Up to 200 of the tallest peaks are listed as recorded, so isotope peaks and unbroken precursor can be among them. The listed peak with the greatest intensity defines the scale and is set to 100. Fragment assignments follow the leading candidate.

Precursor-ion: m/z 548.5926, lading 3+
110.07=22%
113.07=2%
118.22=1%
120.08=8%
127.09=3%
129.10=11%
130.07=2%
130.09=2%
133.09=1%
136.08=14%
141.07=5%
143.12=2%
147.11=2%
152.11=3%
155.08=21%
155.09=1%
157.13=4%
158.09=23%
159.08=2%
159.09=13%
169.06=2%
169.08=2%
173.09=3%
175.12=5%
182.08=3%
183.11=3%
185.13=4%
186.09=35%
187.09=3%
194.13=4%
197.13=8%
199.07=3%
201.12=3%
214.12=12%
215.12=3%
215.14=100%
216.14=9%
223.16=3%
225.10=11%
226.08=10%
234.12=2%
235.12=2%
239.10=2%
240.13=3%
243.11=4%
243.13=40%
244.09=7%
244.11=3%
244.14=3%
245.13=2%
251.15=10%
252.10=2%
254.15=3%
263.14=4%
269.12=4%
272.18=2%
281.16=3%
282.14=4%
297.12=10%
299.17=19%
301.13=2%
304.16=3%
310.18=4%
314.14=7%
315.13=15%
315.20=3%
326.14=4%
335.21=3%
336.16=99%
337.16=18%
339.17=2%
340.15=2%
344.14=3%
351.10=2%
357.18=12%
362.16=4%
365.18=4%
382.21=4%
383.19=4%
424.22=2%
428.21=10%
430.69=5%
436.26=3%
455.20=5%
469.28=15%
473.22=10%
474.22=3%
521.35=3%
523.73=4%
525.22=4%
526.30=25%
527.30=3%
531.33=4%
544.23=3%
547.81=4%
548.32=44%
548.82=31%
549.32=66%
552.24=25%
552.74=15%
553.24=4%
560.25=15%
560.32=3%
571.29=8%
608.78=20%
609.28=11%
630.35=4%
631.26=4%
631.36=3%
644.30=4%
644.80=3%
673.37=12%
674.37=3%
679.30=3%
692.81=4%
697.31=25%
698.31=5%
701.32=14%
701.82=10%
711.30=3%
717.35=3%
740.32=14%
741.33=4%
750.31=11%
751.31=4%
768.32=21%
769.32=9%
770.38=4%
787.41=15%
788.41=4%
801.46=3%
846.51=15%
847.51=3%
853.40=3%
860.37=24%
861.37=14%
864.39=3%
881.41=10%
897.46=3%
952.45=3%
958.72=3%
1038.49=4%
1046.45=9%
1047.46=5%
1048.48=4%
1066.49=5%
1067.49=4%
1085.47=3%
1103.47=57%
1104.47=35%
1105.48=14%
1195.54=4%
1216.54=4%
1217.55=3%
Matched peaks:
a(2)+	215.14
y(3)+	336.16
y(9)+	1103.47
b(2)+	243.13
y(9)+ 13C	1104.47
int NA	186.09
y(6)+	697.31
y(9)++	552.24
y(7)+	860.37
int NA-CO	158.09
immonium H	110.07
int PG	155.08
y(10)++	608.78
int NAI	299.17
y(3)+ 13C	337.16
y(5)+	560.25
y(9)++ 13C	552.74
int ENA	315.13
immonium Y	136.08
y(9)+ 13C2	1105.48
y(12)++	701.32
y(7)+ 13C	861.37
immonium W	159.09
b(3)+	357.18
y(10)++ 13C	609.28
int HS	225.10
int ENA-H2O	297.12
b(4)+	428.21
y(12)++ 13C	701.82
y(4)+	473.22
a(2)+ 13C	216.14
y(8)+	1046.45
y(4)-H2O+	455.20
y(7)++	430.69
y(6)+ 13C	698.31
y(11)++	644.30
int YHSH	525.22
y(10)+	1216.54
y(8)++	523.73
int AI-CO	157.13
y(9)++ 13C2	553.24
int HSH	362.16
int AI	185.13
y(12)-NH3++	692.81
y(9)-H2O+	1085.47
y(6)-H2O+	679.30
y(11)++ 13C	644.80
int GWYH	544.23
y(10)+ 13C	1217.55
y(4)+ 13C	474.22
y(1)+	182.08
int NA 13C	187.09
int HSH-H2O	344.14
b(2)+ 13C	244.14
int PG-CO	127.09
b(3)-H2O+	339.17
b(3)-NH3+	340.15
int HP	235.12
y(2)+	239.10
int YH	301.13
Best candidate: LENAIGWYHSHPGY
Conf.: high
Bond coverage: 12 of 13
Measured neutral mass: 1642.756 Da
Order not fixed by the main ion series: L1-E2

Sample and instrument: The sample was sourced from Homo sapiens. Fragmented using HCD.